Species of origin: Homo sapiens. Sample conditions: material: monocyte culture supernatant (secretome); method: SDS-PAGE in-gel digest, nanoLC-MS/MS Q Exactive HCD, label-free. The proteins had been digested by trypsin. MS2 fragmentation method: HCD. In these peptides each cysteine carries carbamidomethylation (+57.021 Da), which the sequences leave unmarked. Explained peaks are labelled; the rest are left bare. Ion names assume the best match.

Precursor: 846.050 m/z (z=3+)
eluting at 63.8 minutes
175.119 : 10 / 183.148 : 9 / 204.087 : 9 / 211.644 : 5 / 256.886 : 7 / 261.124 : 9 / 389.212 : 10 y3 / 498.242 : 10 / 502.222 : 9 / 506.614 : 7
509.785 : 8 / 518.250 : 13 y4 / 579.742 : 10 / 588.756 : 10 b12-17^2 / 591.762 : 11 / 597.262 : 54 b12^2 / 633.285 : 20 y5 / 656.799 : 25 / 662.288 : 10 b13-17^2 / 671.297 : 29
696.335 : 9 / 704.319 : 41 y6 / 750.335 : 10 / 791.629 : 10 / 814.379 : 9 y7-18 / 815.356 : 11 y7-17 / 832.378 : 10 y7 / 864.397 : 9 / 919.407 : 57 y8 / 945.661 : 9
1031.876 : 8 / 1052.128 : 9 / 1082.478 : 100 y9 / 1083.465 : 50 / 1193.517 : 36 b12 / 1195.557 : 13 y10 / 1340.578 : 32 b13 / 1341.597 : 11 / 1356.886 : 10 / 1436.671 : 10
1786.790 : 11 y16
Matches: {"TGPIQDHTGDGNFIYSQADENQK picked at isotope +1": "90%"}
Explained intensity: 59%
Cleavages seen: 10 of 22
Protein: Neuropilin-1 (NRP1, O14786)
Order not shown by the fragments: T1-H7, T8-N12, N21-K23